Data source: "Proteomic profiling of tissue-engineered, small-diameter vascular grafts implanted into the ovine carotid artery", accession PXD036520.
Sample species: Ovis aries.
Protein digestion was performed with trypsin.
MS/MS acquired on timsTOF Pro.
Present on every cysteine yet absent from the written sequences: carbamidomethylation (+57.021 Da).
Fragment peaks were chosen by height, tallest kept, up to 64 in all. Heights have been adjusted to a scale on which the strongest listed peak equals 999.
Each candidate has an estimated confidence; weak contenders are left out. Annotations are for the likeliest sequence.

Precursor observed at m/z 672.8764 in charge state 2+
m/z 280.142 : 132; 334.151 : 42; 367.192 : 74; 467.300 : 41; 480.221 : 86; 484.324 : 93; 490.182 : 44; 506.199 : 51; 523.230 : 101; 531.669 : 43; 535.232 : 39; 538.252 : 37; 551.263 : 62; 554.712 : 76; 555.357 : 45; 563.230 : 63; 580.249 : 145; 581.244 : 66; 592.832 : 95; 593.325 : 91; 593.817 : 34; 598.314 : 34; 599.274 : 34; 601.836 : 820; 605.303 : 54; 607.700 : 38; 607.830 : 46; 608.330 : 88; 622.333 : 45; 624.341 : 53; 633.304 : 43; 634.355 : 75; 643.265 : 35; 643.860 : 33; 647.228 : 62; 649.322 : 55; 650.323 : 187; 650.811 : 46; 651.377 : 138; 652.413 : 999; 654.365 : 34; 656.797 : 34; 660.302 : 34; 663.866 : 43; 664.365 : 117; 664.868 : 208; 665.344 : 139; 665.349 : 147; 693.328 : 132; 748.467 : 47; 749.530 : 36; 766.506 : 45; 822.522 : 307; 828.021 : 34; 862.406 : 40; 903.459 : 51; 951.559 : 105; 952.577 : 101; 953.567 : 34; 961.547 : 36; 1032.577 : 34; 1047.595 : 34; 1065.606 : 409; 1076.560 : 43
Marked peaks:
280.142,b2
467.300,y4-17
484.324,y4
506.199,b4-17
523.230,b4
555.357,y5
563.230,b5-17
580.249,b5
592.832,y11-18^2
593.325,y11-17^2
601.836,y11^2
652.413,y6
663.866,precursor-18^2
664.365,precursor-17^2
693.328,b6
748.467,y7-17
822.522,y8
951.559,y9
1047.595,y10-18
1065.606,y10
Match: [Carbamyl]-VHNEGLPAPIVR
Posterior probability: 75%
Not ruled out: anything else, 25%
Observed mass: 1343.738 Da